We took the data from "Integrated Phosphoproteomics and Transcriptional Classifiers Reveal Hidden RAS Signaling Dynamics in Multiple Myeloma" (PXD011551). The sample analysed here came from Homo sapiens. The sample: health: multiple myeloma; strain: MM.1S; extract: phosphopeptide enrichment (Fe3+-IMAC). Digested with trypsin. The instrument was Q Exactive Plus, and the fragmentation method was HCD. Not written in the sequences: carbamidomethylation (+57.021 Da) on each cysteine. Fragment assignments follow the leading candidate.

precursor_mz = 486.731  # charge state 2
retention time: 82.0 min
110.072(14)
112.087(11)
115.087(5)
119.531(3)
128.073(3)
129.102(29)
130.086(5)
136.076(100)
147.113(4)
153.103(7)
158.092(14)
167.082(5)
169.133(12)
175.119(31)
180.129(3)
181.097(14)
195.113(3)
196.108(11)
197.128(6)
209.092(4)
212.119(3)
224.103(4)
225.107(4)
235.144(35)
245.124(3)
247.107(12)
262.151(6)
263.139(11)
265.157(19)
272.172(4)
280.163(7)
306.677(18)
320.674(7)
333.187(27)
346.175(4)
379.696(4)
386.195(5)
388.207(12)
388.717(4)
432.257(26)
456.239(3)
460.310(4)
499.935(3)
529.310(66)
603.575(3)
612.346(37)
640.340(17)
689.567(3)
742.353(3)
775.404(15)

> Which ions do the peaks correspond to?
| m/z | ion |
|---|---|
| 175.119 | y1 |
| 262.151 | y2 |
| 333.187 | y3 |
| 432.257 | y4 |
| 529.310 | y5 |
| 265.157 | y5++ |
| 263.139 | b2 |
| 158.092 | y1-NH3 |
| 612.346 | y6-H3PO4 |
| 306.677 | y6-H3PO4++ |
| 775.404 | y7-H3PO4 |
| 388.207 | y7-H3PO4++ |
| 346.175 | b3-H3PO4 |
| 235.144 | a2 |
| 169.133 | PV-CO internal |
| 197.128 | PV internal |
| 112.087 | imm. R-NH3 |
| 136.076 | imm. Y |

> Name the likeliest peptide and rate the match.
{"VYT(ph)PVASR": "confident, 99%"}